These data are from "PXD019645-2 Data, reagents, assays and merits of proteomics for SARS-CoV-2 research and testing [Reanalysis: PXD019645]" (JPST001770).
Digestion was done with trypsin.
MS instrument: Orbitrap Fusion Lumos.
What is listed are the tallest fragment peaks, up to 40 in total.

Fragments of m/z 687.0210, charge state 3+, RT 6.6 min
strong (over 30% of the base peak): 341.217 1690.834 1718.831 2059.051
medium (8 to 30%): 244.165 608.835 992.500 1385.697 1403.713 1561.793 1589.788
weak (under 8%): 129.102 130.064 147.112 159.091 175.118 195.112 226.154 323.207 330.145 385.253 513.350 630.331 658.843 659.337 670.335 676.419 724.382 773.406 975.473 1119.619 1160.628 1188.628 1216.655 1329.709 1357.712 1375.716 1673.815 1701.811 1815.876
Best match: RRPQGEGPNPVAGSWEPPK
P(correct): 99%
Not ruled out: none close
Modified residues: none; Chemical formula: C90H139N29O27; Error: +0.8 ppm; Matched intensity: 89%
Matched peaks: 129.102 -> y(1)-H2O; 147.112 -> y(1); 159.091 -> imm. W; 195.112 -> int(PP); 226.154 -> y(2)-H2O; 244.165 -> y(2); 323.207 -> y(3)-H2O; 341.217 -> y(3); 630.331 -> b(12)(2+); 658.843 -> b(13)(2+); 659.337 -> y(13)-H2O(2+); 724.382 -> b(6); 975.473 -> b(9)-NH3; 992.500 -> b(9); 1160.628 -> a(11); 1188.628 -> b(11); 1375.716 -> a(14); 1385.697 -> b(14)-H2O; 1403.713 -> b(14); 1561.793 -> a(15); 1589.788 -> b(15); 1690.834 -> a(16); 1701.811 -> b(16)-NH3; 1718.831 -> b(16); 1815.876 -> b(17); 2059.051 -> parent